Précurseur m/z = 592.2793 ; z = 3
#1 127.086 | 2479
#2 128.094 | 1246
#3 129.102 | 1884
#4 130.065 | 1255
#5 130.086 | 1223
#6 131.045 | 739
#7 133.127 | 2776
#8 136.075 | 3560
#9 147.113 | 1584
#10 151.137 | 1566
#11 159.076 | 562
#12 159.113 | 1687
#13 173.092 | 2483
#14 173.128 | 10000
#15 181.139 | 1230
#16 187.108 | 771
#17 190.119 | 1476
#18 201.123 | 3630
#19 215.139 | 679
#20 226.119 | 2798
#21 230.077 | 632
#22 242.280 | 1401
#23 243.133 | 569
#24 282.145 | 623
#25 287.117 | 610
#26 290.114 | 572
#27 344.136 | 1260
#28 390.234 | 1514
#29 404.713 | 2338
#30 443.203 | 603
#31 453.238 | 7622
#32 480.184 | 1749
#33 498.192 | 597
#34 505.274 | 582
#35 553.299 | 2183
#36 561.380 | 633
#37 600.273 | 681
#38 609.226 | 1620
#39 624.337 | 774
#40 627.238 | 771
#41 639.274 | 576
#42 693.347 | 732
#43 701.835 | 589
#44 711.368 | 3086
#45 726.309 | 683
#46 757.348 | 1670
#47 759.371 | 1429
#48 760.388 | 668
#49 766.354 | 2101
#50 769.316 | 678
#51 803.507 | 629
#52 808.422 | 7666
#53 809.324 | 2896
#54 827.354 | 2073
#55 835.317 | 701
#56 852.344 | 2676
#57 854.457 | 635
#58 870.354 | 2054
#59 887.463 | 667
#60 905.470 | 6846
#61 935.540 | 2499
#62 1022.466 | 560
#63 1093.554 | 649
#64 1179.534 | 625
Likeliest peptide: [+43.0058]-SLEGDHSTPPSAYGSVK (confident)
PTMs: carbamylation on the N-terminus; Calculated mass: 1773.8170 Da; Precursor error: -0.5 ppm; Explained intensity: 51%; Neutral mass: 1773.816 Da
Peak assignments:
| m/z | ion |
|---|---|
| 129.102 | y1-H2O |
| 130.086 | y1-NH3 |
| 131.045 | b1 |
| 136.075 | immonium Y |
| 147.113 | y1 |
| 159.076 | int SA |
| 187.108 | y4-NH3^2 |
| 215.139 | int LE-CO |
| 226.119 | b2-H2O |
| 243.133 | int LE |
| 282.145 | int PPS |
| 390.234 | y4 |
| 404.713 | y8^2 |
| 453.238 | y9^2 |
| 553.299 | y5 |
| 624.337 | y6 |
| 693.347 | y7-H2O |
| 701.835 | y14^2 |
| 711.368 | y7 |
| 757.348 | y15-H2O^2 |
| 766.354 | y15^2 |
| 769.316 | b7 |
| 808.422 | y8 |
| 852.344 | b8-H2O |
| 870.354 | b8 |
| 887.463 | y9-H2O |
| 905.470 | y9 |
| 1093.554 | y11 |

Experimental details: Sample origin: Homo sapiens. Lysis, acetone precipitation, two-step trypsin digestion; some samples high-pH fractionated; nano-LC (100 cm column, 3 h gradient) on Orbitrap, data-dependent HCD; MaxQuant SILAC (13C6 Arg/Lys) quantification. Experimental condition: strain: HCA2-hTert; material: primary fibroblasts; genotype: wild type; treatment: heavy SILAC labeling (13C6 Arg, 13C6 Lys); time: 4 days of labeling; medium: SILAC MEM with 15% dialyzed FBS; setting: confluent quiescent culture; fraction: 3. Fragmentation was carried out by HCD.